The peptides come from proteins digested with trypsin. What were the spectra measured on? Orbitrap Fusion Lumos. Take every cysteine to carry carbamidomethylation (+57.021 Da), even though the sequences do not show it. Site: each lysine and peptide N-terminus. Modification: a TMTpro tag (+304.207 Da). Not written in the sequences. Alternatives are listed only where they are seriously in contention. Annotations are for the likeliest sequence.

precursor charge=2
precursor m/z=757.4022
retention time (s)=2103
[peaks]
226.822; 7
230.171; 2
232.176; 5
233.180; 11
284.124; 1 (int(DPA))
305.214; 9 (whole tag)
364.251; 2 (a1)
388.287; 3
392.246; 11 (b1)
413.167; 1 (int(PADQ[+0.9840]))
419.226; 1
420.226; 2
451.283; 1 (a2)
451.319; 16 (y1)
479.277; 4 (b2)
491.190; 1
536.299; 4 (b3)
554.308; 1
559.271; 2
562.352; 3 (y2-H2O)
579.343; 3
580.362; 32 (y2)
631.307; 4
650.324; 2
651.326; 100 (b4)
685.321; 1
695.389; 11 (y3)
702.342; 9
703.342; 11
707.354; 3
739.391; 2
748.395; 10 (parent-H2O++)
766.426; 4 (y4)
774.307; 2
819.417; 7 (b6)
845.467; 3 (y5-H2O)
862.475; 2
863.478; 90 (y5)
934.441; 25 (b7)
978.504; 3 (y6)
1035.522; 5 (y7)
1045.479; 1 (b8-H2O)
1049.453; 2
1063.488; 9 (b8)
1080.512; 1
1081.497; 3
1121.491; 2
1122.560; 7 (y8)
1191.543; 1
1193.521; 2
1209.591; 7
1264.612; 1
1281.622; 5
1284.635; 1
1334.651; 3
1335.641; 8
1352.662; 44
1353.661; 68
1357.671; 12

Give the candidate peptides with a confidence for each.
SSGDPADQ[+0.9840]K
Match probability: 0.99

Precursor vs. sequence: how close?
Calculated m/z: 757.4031; error: -1.2 ppm.

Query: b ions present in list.
b1, b2, b3, b4, b6, b7 and b8.

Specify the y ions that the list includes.
y1, y2, y3, y4, y5, y6, y7 and y8.

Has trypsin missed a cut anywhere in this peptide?
It has none.